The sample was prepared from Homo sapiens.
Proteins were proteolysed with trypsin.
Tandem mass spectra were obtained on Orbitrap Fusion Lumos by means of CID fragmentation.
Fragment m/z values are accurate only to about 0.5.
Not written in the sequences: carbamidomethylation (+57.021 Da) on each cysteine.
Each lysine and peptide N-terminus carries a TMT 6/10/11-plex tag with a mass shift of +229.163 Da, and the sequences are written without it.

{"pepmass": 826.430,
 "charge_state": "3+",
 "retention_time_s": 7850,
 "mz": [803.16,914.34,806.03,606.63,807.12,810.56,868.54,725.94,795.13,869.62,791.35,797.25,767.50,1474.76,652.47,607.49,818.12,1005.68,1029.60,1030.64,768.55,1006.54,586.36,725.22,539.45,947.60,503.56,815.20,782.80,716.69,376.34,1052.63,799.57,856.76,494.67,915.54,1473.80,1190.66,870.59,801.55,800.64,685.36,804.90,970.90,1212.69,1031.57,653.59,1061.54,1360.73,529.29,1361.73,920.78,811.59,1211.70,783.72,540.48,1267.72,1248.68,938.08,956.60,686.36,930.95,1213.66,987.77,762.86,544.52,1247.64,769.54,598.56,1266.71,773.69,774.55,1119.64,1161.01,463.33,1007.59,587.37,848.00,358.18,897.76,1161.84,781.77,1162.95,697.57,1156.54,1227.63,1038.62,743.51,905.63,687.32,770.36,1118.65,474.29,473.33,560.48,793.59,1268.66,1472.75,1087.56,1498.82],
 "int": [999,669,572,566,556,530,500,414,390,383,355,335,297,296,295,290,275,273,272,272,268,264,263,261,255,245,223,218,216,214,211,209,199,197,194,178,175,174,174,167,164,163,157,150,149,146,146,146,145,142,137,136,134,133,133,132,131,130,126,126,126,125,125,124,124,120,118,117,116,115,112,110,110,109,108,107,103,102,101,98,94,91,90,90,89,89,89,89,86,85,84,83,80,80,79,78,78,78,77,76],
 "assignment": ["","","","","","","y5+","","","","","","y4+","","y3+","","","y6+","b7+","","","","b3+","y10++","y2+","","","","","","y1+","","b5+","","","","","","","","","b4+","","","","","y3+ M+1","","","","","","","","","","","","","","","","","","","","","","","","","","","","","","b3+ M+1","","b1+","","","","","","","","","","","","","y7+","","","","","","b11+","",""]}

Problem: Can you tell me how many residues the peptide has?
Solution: 17 residues in total.

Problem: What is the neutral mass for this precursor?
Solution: 2476.268 Da, i.e. (m/z − 1.00728) × 3.

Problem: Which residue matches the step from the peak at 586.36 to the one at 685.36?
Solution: That is a gap of 99.00, so it matches valine (V) (residue mass 99.07).

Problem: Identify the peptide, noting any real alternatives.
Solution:
1. QLDVNDDGCILHTDLYK (99%)

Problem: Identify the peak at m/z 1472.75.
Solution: m/z 1472.75 is identified as b11+, representing the first 11 residues (QLDVNDDGCIL), charge 1+.

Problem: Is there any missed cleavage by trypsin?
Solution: None.

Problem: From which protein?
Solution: EF-hand calcium-binding domain-containing protein 7 (EFCAB7, A8K855), residues 113 to 129.